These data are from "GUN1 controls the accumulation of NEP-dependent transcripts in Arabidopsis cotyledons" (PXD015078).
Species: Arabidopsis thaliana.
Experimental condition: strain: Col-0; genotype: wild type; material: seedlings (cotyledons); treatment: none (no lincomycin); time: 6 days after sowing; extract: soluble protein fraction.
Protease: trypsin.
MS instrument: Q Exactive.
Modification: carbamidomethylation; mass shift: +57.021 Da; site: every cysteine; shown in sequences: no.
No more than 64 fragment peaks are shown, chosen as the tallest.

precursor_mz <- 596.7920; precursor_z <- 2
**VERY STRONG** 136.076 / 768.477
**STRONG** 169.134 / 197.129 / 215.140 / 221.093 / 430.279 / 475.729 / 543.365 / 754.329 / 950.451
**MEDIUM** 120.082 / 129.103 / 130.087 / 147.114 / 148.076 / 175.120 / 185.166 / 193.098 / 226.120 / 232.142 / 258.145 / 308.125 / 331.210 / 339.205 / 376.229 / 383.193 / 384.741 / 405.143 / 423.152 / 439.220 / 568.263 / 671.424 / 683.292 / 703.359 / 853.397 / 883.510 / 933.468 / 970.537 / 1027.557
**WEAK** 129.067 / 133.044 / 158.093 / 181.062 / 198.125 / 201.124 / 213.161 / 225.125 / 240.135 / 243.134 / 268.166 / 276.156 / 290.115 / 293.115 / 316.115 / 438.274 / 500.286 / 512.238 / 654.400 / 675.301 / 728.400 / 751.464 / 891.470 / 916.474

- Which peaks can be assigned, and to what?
  129.103	y1-H2O
130.087	y1-NH3
136.076	imm Y
147.114	y1
215.140	a2
225.125	b2-H2O
243.134	b2
258.145	y2-H2O
268.166	internal PVA
276.156	y2
316.115	internal ADE
383.193	internal PVAD
439.220	y3
475.729	y8++
512.238	internal PVADE
568.263	y4
675.301	internal PVADEY
683.292	y5
754.329	y6
853.397	y7
950.451	y8

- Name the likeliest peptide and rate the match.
  ELPVADEYEK
Confidence: confident
Alternative assignments: none close